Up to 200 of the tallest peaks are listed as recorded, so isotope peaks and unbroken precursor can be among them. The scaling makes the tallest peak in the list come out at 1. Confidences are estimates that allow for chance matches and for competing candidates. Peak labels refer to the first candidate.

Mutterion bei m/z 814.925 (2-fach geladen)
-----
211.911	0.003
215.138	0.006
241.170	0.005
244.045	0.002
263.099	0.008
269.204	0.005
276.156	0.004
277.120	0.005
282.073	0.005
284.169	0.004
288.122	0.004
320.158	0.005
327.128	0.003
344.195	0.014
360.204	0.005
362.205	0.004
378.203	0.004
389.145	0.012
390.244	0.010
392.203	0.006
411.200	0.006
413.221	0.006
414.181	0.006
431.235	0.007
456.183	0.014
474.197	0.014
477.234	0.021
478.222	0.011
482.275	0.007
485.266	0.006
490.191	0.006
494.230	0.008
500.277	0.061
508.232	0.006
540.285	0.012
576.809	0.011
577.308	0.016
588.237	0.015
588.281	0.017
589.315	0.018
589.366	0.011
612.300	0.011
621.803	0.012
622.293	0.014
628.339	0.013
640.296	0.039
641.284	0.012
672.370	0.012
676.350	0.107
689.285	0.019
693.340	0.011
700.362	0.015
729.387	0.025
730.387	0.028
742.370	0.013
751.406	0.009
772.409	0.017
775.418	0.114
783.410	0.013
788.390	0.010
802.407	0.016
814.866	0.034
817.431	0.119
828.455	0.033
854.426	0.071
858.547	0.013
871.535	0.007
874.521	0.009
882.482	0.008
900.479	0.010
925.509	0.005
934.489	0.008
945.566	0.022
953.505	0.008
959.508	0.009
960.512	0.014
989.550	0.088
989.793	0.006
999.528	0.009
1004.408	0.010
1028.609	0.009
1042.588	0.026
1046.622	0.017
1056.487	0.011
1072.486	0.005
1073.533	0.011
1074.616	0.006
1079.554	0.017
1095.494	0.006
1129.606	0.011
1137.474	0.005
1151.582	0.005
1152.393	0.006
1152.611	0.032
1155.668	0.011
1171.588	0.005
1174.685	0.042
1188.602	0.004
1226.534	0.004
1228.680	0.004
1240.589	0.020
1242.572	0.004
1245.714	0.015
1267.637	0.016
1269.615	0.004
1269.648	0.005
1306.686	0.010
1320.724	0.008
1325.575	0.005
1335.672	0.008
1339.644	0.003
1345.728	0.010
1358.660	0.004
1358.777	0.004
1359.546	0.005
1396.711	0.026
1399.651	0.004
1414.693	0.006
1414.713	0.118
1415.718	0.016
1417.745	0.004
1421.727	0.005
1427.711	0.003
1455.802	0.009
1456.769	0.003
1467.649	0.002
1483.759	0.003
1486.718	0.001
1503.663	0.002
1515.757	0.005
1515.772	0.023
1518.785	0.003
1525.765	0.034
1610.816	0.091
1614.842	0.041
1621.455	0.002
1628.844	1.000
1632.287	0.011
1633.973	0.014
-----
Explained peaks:
215.138: b2
276.156: y2
344.195: b3-H2O
362.205: b3
477.234: b4
576.809: y9^2
589.315: y5
612.300: b10-NH3^2
640.296: b5
676.350: y6
775.418: y7
854.426: b6
989.550: y8
1152.611: y9
1267.637: y10
1335.672: b11-H2O
1414.713: y11
1415.718: y11+i
1515.757: y12
1628.844: precursor
Assignment: LTFDYK[hydroxyisobutyryl]VSEAIEK
Probability: 0.90
Lower-ranked matches: -
Calculated mass: 1627.8345 Da | Bond coverage: 9 of 12 | Protein's organism: Mus musculus | Precursor neutral mass: 1627.835 Da | Order not fixed by the main ion series: E9-I11, E12-K13

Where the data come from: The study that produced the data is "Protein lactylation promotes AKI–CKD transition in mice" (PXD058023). Sample source (organism): Mus musculus. The study asks whether protein lactylation drives the transition from acute kidney injury to chronic kidney disease in mice. Severe and moderate ischemic AKI models (35 or 25 min bilateral renal ischemia) were compared, and the lactylome of kidney tissue was profiled over time after injury. The digesting enzyme was trypsin. For these measurements the instrument was timsTOF Pro. Fragments with a clear isotope pattern were recalculated as singly charged ions.